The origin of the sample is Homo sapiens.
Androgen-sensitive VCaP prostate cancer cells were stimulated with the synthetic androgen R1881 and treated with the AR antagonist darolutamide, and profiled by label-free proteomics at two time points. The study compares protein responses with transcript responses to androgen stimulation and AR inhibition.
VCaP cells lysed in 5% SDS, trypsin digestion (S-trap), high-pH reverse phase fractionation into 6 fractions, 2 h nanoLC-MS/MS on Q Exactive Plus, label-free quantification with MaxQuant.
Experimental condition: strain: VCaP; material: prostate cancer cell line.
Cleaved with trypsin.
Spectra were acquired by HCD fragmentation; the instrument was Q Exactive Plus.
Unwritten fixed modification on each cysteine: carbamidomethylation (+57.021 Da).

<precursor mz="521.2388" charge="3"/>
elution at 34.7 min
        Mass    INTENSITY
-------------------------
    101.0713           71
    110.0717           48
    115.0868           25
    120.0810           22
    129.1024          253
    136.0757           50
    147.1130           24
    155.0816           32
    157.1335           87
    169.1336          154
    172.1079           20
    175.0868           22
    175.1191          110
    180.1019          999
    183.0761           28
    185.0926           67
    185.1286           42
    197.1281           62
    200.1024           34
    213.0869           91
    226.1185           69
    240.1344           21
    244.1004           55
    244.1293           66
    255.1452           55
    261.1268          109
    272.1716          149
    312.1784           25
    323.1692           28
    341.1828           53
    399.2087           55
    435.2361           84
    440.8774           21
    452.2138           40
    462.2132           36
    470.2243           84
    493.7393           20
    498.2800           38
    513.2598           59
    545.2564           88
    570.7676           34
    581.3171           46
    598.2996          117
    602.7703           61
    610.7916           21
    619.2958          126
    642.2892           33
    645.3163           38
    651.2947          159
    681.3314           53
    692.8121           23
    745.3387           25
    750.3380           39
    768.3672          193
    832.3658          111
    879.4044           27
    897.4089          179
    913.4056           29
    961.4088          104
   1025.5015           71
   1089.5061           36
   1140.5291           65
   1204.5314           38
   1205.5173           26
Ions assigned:
ion	m/z
y1 +R	175.1191
y2 +P	272.1716
y3 +Y	435.2361
y4 +Y	598.2996
y5 +M(ox)	745.3387
y6 +S	832.3658
y7 +E	961.4088
y8 +K	1089.5061
y8++	545.2564
y9 +D	1204.5314
y9++	602.7703
y10++ +P	651.2947
b2 +LM(ox)	261.1268
y2-NH3	255.1452
y5-CH4SO	681.3314
y6-CH4SO	768.3672
y7-CH4SO	897.4089
y8-CH4SO	1025.5015
y8-CH4SO++	513.2598
y9-CH4SO	1140.5291
y9-CH4SO++	570.7676
y10-CH4SO++	619.2958
y10-H2O++	642.2892
b2-CH4SO	197.1281
internal-PDK	341.1828
internal-PDKE	470.2243
Imm-Y	136.0757
Best match: LM(ox)PDKESM(ox)YYPR 0.99
Chemical formula: C68H104N16O22S2
Theoretical neutral mass: 1560.6953 Da
Precursor error: -0.4 ppm
Explained intensity: 46%
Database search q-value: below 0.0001
From protein: Ganglioside-induced differentiation-associated protein 1 (GDAP1, Q8TB36)
Residues: 109-120
Protein's organism: Homo sapiens
Residues the ladder does not order: L1-M2